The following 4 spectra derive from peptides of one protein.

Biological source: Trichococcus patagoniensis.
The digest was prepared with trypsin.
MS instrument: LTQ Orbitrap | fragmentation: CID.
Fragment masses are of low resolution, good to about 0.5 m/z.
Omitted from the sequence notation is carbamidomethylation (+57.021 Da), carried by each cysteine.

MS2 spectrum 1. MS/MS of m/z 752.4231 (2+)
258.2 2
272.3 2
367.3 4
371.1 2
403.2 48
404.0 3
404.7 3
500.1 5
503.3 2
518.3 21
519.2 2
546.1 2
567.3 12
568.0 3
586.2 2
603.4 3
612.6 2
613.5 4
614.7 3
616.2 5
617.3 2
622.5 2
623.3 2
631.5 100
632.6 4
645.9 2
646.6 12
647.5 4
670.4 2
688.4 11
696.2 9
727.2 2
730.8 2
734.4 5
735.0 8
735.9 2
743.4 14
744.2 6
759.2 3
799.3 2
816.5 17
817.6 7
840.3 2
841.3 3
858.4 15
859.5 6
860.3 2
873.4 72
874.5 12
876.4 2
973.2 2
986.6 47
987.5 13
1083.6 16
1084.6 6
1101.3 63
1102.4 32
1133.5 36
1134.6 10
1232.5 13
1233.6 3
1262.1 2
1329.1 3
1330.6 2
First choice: LEKFLGGIKDMPR
Confidence: 99%
Ion assignments: 272.3 is y2 | 371.1 is b3 | 403.2 is y3 | 404.0 is y3 M+1 | 518.3 is b4 or y4 | 567.3 is y10 2+ | 603.4 is a5 | 613.5 is b5-H2O | 631.5 is b5 or y11 2+ | 646.6 is y5 | 647.5 is y5 M+1 | 670.4 is b6-H2O | 688.4 is b6 | 696.2 is y12 2+ | 743.4 is parent-H2O 2+ | 816.5 is y7 | 817.6 is y7 M+1 | 841.3 is b8-NH3 | 858.4 is b8 | 859.5 is b8 M+1 | 873.4 is y8 | 874.5 is y8 M+1 | 986.6 is y9 | 987.5 is y9 M+1 | 1083.6 is b10-H2O | 1101.3 is b10 | 1102.4 is b10 M+1 | 1133.5 is y10 | 1134.6 is y10 M+1 | 1232.5 is b11 | 1233.6 is b11 M+1

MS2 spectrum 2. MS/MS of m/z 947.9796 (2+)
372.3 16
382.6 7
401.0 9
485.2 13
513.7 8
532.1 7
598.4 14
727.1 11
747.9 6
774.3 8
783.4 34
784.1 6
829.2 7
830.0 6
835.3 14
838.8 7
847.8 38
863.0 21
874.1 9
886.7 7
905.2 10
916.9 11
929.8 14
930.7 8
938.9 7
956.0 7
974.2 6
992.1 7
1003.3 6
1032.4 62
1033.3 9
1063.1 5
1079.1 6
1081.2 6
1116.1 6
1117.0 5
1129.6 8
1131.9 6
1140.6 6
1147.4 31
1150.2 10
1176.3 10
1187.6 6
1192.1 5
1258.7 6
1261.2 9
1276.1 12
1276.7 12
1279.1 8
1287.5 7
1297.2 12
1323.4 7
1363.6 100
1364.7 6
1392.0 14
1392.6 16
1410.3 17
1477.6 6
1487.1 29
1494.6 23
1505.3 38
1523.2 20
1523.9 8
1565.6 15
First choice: SIEAMSEDGTFELLPKK
Confidence: 99%
Ion assignments: 372.3 is y3 | 401.0 is b4 | 485.2 is y4 | 532.1 is b5 | 598.4 is y5 | 727.1 is y6 | 774.3 is y14-H2O 2+ | 783.4 is y14 2+ | 838.8 is y15-H2O 2+ | 847.8 is y15 2+ | 863.0 is b8 | 874.1 is y7 | 938.9 is parent-H2O 2+ | 1003.3 is b10-H2O | 1032.4 is y9 | 1033.3 is y9 M+1 | 1147.4 is y10 | 1150.2 is b11-H2O | 1276.7 is y11 | 1297.2 is b12 | 1363.6 is y12 | 1364.7 is y12 M+1 | 1392.6 is b13-H2O | 1410.3 is b13 | 1477.6 is y13-NH3 | 1494.6 is y13 | 1505.3 is b14-H2O | 1565.6 is y14

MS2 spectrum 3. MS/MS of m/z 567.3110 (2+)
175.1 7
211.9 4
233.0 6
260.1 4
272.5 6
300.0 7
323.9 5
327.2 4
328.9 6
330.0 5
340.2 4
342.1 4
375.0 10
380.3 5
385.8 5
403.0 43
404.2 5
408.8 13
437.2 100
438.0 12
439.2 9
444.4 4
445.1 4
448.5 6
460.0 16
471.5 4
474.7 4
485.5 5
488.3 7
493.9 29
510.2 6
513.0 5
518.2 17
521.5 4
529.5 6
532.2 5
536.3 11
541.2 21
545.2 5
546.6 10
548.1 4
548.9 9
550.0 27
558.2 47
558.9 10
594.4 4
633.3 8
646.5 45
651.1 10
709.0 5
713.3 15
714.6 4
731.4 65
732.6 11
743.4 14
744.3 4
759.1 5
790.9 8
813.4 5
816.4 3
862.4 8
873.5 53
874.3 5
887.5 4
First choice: FLGGIKDMPR
Confidence: 99%
Ion assignments: 175.1 is y1 | 233.0 is a2 | 375.0 is b4 | 403.0 is y3 | 408.8 is y7 2+ | 437.2 is y8 2+ | 488.3 is b5 | 493.9 is y9 2+ | 518.2 is y4 | 558.2 is parent-H2O 2+ | 646.5 is y5 | 713.3 is b7-H2O | 731.4 is b7 | 816.4 is y7 | 862.4 is b8 | 873.5 is y8

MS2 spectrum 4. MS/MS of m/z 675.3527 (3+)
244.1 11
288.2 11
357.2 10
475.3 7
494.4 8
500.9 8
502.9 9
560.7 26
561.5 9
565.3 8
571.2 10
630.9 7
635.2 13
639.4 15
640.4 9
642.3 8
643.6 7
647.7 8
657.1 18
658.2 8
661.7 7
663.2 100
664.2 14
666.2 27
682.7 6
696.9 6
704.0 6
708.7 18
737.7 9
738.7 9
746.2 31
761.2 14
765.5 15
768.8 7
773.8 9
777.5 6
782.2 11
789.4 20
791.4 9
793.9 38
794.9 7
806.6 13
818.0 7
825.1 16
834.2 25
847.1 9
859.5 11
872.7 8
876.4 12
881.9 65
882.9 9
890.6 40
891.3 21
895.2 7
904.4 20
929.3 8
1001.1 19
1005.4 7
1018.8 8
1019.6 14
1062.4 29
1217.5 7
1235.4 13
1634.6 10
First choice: LKSIEAM(+15.99)SEDGTFELLPK
Confidence: 99%
Ion assignments: 244.1 is y2 | 357.2 is y3 | 494.4 is b9-H2O 2+ | 560.7 is b10 2+ | 571.2 is b5 | 630.9 is b12-H2O 2+ | 642.3 is b6 | 682.7 is y12-H2O 2+ | 746.2 is y6 | 768.8 is b14-H2O 2+ | 789.4 is b7 | 834.2 is b15 2+ | 876.4 is b8 | 881.9 is b16-H2O 2+ | 890.6 is b16 2+ | 904.4 is y8 | 1005.4 is b9 | 1019.6 is y9 | 1217.5 is y11-H2O | 1235.4 is y11

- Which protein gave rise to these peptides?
  Small ribosomal subunit protein uS2 (rpsB, A0A2T5IKB4).

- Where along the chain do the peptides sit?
  LKSIEAMSEDGTFELLPK (114-131), SIEAMSEDGTFELLPKK (116-132), LEKFLGGIKDMPR (144-156), FLGGIKDMPR (147-156).

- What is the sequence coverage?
  That is 32 of 261 residues, so 12%.